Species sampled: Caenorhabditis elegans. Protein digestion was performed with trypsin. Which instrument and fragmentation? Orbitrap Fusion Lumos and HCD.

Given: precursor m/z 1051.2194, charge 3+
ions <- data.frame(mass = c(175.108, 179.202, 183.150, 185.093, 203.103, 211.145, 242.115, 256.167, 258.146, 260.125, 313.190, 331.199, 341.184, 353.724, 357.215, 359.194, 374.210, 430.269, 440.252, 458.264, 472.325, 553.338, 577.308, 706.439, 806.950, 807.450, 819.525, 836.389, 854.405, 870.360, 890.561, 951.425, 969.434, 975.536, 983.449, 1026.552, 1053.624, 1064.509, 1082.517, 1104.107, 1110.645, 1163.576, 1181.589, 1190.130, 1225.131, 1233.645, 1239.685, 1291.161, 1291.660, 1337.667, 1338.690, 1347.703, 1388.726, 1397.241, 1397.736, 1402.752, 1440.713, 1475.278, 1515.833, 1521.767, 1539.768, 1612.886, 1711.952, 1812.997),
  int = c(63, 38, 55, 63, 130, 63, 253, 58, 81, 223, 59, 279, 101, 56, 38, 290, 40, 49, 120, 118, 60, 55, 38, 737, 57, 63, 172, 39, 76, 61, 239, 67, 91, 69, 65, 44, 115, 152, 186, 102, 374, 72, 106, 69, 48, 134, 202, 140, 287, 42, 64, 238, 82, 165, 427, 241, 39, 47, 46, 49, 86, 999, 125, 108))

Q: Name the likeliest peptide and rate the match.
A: TTGVVLDSGDGVTHTVPIYEGYALPHAILR, 0.99

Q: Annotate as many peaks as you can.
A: 175.108: a2; 183.150: internal-PI-CO; 185.093: b2-H2O; 203.103: b2; 211.145: internal-PI; 242.115: b3-H2O; 256.167: internal-GVV; 258.146: internal-TGV; 260.125: b3; 331.199: a4; 341.184: b4-H2O; 353.724: y6++; 357.215: internal-TGVV; 359.194: b4; 374.210: internal-PIY; 430.269: a5; 440.252: b5-H2O; 458.264: b5; 472.325: y4; 553.338: b6-H2O; 706.439: y6; 806.950: y14++; 807.450: y14++ 13C; 819.525: y7; 890.561: y8; 975.536: y17++; 1053.624: y9; 1104.107: y20++; 1110.645: y10; 1190.130: y22++; 1225.131: y23-NH3++; 1233.645: y23++; 1239.685: y11; 1291.161: y24++; 1291.660: y24++ 13C; 1338.690: y25-H2O++; 1347.703: y25++; 1388.726: y26-NH3++; 1397.241: y26++; 1397.736: y26++ 13C; 1402.752: y12; 1440.713: b15; 1475.278: y28++; 1515.833: y13; 1521.767: b16-H2O; 1539.768: b16; 1612.886: y14; 1711.952: y15; 1812.997: y16

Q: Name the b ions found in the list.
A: b2, b3, b4, b5, b15 and b16.

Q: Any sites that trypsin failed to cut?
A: There are none.

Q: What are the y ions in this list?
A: y4, y6, y7, y8, y9, y10, y11, y12, y13, y14, y15, y16, y17, y20, y22, y23, y24, y25, y26 and y28.